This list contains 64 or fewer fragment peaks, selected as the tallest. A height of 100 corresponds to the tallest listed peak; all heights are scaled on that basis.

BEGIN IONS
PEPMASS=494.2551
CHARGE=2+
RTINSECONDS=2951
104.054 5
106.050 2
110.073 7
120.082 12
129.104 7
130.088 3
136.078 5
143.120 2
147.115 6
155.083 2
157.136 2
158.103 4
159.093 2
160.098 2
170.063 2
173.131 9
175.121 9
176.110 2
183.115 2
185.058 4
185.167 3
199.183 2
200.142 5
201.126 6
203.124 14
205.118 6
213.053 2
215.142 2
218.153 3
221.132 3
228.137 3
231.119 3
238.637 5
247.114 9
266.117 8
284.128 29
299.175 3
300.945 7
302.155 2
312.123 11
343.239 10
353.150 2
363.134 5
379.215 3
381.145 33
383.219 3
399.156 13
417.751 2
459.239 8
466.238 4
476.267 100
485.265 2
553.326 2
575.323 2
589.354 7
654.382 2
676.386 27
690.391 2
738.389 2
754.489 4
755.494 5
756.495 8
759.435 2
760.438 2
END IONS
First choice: N(-nh3)DVSIPGFR
P(correct): 70%
Neutral mass: 986.496 Da
Fragment ions: 175.121 y1, 379.215 y3, 476.267 y4, 238.637 y4++, 589.354 y5, 676.386 y6, 213.053 b2, 312.123 b3, 399.156 b4, 459.239 y4-NH3, 381.145 b4-H2O, 185.058 a2, 284.128 a3, 155.083 PG internal, 173.131 SI-CO internal, 183.115 SI-H2O internal, 201.126 SI internal, 302.155 PGF internal, 120.082 imm. F

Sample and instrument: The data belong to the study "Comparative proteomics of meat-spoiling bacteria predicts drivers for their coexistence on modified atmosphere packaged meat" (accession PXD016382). Sample details: material: bacterial cells; medium: meat simulation medium; time: exponential growth phase. Proteins were proteolysed with trypsin. Spectra were recorded on Q Exactive HF-X using HCD fragmentation.